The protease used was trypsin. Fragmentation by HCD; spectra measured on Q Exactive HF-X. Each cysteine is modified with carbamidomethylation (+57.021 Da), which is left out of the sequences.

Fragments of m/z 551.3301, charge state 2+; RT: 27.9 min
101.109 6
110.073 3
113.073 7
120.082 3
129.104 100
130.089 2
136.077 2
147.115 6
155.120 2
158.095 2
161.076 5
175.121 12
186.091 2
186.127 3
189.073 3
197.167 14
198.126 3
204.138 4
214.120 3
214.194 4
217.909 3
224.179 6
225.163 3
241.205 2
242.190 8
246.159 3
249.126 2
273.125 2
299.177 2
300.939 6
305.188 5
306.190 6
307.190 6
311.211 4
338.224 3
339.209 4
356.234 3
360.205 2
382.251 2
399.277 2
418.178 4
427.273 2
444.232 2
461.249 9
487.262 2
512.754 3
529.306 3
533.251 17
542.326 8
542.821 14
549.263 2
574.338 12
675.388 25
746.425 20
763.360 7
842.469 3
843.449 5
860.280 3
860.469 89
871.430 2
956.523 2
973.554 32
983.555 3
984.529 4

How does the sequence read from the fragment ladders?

The neutral mass of the precursor (m/z 551.3301, 2+) is 1100.646 Da.

y series, reading in from the C-terminus, initial value water plus a proton (19.018):
y1 175.121: +156.103 = R
y2 246.159: +71.038 = A
y3 360.205: +114.046 = N
y4 461.249: +101.044 = T
y5 574.338: +113.089 = L/I
y6 675.388: +101.050 = T
y7 746.425: +71.037 = A
y8 860.469: +114.044 = N
y9 973.554: +113.085 = L/I
Step from the last y ion to MH+: 128.10 = K

b ladder from the N-terminus, baseline proton = 1.007:
b2 242.190: +241.183 = a gap, perhaps K + L/I
b3 356.234: +114.044 = N
b4 427.273: +71.039 = A

The peptide assignment is KINATITNAR, for which the calculated mass is 1100.630 Da. The mass differences alone cannot distinguish L from I.

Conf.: confident
Annotation: 101.11 [a1], 158.10 [y1-NH3], 175.12 [y1], 186.09 [int NA], 214.19 [a2], 224.18 [b2-H2O], 225.16 [b2-NH3], 242.19 [b2], 246.16 [y2], 299.18 [int INA], 338.22 [b3-H2O], 339.21 [b3-NH3], 356.23 [b3], 360.21 [y3], 399.28 [a4], 427.27 [b4], 461.25 [y4], 542.33 [prec-H2O^2], 542.82 [prec-NH3^2], 574.34 [y5], 675.39 [y6], 746.43 [y7], 843.45 [y8-NH3], 860.47 [y8], 956.52 [y9-NH3], 973.55 [y9]